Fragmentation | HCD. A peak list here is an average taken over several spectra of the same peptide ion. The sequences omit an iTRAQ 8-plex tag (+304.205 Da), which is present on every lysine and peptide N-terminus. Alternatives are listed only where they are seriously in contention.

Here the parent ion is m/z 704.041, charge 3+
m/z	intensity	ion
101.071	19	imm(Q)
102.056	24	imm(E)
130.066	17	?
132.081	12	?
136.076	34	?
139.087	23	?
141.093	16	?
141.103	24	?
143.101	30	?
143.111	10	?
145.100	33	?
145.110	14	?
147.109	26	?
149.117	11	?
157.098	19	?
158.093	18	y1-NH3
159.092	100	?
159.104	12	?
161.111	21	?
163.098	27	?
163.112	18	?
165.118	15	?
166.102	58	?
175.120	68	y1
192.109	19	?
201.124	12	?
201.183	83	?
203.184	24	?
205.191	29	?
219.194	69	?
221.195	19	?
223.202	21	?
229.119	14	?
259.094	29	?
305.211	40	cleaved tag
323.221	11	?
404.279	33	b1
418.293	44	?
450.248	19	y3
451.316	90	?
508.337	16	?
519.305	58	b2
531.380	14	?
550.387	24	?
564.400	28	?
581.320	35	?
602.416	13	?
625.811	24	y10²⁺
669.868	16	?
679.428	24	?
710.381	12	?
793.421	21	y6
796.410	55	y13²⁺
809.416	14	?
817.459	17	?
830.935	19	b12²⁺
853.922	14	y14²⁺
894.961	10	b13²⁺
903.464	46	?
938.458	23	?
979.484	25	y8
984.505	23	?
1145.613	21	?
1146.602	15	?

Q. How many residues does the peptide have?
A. Number of residues: 15.

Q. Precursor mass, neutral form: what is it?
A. From (m/z − 1.00728) × 3 we get 2109.101 Da.

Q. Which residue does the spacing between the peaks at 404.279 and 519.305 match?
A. The residue matching the gap of 115.026 is aspartate (D), residue mass 115.027.

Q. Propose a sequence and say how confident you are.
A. VDLLDRDGETLEQFR
Certainty: 99%

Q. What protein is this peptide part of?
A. Sigma-E factor regulatory protein RseB (rseB, P0AFX9), residues 170 to 184.

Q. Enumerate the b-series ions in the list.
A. b1, b2, b12 and b13.

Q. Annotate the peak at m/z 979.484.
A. Ion y8 is the peak at m/z 979.484: the last 8 residues (GETLEQFR), charge 1+.